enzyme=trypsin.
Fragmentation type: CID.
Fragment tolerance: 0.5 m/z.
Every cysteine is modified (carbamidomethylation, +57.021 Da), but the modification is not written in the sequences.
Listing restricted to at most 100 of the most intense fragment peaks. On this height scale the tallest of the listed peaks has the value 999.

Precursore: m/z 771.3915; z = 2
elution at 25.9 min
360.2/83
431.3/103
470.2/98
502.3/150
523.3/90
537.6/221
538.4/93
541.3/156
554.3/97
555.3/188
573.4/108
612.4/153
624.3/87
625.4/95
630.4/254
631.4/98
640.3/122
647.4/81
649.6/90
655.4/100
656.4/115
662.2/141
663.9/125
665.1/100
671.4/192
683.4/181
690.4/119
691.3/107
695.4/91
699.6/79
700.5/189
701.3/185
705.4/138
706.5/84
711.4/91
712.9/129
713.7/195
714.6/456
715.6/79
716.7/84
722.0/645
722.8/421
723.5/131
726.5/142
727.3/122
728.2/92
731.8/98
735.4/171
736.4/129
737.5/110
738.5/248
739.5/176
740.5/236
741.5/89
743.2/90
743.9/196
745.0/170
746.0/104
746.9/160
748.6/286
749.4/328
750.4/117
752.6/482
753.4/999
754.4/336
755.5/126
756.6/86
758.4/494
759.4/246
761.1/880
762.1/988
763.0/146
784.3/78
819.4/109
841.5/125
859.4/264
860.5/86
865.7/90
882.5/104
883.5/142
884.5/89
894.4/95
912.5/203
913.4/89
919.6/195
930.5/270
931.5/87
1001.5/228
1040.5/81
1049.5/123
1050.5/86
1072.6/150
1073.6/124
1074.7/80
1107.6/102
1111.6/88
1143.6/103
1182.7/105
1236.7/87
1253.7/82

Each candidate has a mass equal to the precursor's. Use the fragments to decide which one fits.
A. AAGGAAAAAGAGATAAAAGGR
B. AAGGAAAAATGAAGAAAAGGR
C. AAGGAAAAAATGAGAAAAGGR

The answer is C, AAGGAAAAAATGAGAAAAGGR. In terms of matched b and y ions, the counts are 20 for A, 23 for B and 26 for C.

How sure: 0.99
Marked peaks: prec-H2O^2 at 762.1; y10 at 758.4; y12 at 930.5; y11 at 859.4; y8 at 630.4; y10+i at 759.4; y13 at 1001.5; b13 at 912.5; y7-H2O at 555.3; y9 at 701.3; b10 or y9-H2O at 683.4; b8 at 541.3; b9 at 612.4; y6 at 502.3; y14 at 1072.6; b12 or y11-H2O at 841.5; y14+i at 1073.6; y7 at 573.4; b17 at 1182.7; y15 at 1143.6; y5 at 431.3; y8+i at 631.4; b7 at 470.2; b8-H2O at 523.3; b16 at 1111.6; y12+i at 931.5; y11+i at 860.5; y4 at 360.2; b18 at 1253.7; b15 at 1040.5; b11 at 784.3